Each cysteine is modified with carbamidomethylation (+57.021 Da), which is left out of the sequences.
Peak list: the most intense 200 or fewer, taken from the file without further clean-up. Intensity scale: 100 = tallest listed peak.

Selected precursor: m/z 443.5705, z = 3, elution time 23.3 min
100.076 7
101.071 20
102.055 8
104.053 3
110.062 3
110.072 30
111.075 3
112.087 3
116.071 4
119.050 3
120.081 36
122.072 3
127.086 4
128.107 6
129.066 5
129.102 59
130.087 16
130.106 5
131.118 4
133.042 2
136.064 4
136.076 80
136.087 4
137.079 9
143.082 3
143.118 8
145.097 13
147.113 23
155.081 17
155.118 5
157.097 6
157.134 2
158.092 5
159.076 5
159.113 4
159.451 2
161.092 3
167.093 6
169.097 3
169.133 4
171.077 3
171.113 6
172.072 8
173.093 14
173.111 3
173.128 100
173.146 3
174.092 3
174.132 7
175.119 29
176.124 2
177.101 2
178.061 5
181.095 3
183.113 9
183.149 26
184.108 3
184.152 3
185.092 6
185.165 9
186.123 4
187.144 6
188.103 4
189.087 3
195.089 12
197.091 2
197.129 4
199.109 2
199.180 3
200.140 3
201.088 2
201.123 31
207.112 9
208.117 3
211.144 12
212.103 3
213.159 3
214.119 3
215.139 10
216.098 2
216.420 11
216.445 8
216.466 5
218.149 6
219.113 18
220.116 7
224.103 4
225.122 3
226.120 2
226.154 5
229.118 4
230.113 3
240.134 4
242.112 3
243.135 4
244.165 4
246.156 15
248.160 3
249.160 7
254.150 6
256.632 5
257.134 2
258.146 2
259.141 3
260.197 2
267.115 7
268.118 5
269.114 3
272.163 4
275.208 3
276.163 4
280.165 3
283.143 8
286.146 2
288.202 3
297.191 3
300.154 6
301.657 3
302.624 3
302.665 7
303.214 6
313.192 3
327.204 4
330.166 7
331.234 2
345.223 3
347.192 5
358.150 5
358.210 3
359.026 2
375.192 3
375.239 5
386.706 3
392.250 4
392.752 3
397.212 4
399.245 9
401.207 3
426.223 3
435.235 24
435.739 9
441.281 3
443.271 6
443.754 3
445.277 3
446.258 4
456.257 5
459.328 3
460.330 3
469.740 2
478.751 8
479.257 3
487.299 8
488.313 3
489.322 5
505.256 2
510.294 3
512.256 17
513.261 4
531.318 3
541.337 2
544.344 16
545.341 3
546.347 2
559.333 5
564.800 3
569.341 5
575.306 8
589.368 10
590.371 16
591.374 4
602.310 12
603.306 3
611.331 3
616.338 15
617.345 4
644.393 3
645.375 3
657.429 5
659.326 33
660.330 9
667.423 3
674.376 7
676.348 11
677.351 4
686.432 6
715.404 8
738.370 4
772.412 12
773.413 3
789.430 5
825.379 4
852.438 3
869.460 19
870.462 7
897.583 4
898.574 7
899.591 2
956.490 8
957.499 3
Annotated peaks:
y1 +R	175.119
y2 +A	246.156
y3++ +E	188.103
y4 +H	512.256
y4++	256.632
y5 +F	659.326
y5++	330.166
y6 +L	772.412
y6++	386.706
y7 +P	869.460
y7++	435.235
y8 +S	956.490
y8++	478.751
y10++ +AT	564.800
b2 +TV	201.123
b3 +A	272.163
y1-NH3	158.092
y7-NH3	852.438
y7-H2O++	426.223
y8-H2O++	469.740
b2-H2O	183.113
b3-H2O	254.150
a2	173.128
a3	244.165
int. PLF	358.210
imm(E)	102.055
imm(H)	110.072
imm(R-NH3)	112.087
imm(F)	120.081
imm(H) isotope	111.075
a2 isotope	174.132
y1 isotope	176.124
y4++ isotope	257.134
y7++ isotope	435.739
y8++ isotope	479.257
y4 isotope	513.261
y5 isotope	660.330
y6 isotope	773.413
y7 isotope	870.462
y8 isotope	957.499
Likeliest peptide: TVATSPLFHEAR
ID confidence: 99%
PTMs: none
Monoisotopic mass: 1327.6884 Da
Precursor error: +0.9 ppm
Intensity explained: 33%
Bond coverage: 10 of 11
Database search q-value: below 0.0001

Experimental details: In terms of species, the sample is from Echinococcus multilocularis. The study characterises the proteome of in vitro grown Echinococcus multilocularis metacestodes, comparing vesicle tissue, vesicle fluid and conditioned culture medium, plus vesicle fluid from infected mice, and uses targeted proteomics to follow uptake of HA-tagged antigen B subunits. Experimental condition: material: metacestode vesicle tissue; method: nanoLC C18, Q Exactive, data-dependent label-free. The proteins were cleaved with trypsin. Acquired with HCD fragmentation.